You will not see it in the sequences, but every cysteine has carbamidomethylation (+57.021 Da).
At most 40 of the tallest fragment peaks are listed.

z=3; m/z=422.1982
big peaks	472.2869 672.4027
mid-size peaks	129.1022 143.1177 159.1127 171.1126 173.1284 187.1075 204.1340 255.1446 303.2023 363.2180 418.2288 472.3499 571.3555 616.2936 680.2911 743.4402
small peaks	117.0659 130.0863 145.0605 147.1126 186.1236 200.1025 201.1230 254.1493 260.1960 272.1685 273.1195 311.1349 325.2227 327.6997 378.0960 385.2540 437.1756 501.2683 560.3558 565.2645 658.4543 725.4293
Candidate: GSQAAGLDM(+15.99)DVGK
Confidence in the match: 99%
Modifications: oxidation on M9
Chemical formula: C50H85N15O21S
Backbone bonds with an ion: 8 of 12
Protein match: NAD kinase (NADK, O95544)
Position in protein: 263-275
Organism: Homo sapiens
Neutral mass: 1263.573 Da
Interpreted peaks: 204.1340: y2; 418.2288: y4; 303.2023: y3; 680.2911: y6; 616.2936: y6-CH4SO; 129.1022: y1-H2O; 187.1075: y2-NH3; 147.1126: y1; 565.2645: y5; 145.0605: b2; 501.2683: y5-CH4SO; 117.0659: a2; 273.1195: b3; 378.0960: int DM(+15.99)D; 130.0863: y1-NH3; 200.1025: int AAG; 186.1236: y2-H2O

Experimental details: Source organism: Homo sapiens. Fragment ions were generated by HCD.